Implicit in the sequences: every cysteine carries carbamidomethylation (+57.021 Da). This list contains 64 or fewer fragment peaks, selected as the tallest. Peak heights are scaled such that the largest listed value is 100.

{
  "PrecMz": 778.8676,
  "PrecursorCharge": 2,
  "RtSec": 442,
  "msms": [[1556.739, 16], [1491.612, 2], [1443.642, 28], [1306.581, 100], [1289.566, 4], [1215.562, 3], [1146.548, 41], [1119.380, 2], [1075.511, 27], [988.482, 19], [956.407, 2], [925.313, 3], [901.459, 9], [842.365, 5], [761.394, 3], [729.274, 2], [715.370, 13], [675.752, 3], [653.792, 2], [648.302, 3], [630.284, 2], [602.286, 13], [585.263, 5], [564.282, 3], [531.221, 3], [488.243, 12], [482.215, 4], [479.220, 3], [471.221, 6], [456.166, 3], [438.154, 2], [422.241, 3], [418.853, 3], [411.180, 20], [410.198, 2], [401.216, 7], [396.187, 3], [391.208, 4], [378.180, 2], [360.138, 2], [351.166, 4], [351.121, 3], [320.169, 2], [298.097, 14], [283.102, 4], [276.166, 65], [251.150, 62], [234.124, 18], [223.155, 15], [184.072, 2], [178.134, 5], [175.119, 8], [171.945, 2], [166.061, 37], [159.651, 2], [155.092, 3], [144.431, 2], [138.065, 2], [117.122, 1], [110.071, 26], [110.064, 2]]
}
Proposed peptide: IHCASSWINPDTR - confident, 99%
Modified residues: only the fixed ones; Mass error: +0.3 ppm; Neutral mass: 1555.721 Da; Order not fixed by the main ion series: P10-D11
Peaks accounted for:
imm H	110.071
y1	175.119
a2	223.155
b2	251.150
y2	276.166
int(HC)	298.097
b3	411.180
int(HCAS)	456.166
y4-NH3	471.221
b4	482.215
y4	488.243
y5-NH3	585.263
y5	602.286
y11^2	653.792
y6	715.370
b7	842.365
y7	901.459
y8	988.482
y9	1075.511
y10	1146.548
y11-NH3	1289.566
y11	1306.581
y12	1443.642

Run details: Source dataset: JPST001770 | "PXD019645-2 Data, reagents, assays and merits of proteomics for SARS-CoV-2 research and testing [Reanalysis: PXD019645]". The protease used was trypsin. Data were collected on Orbitrap Fusion Lumos.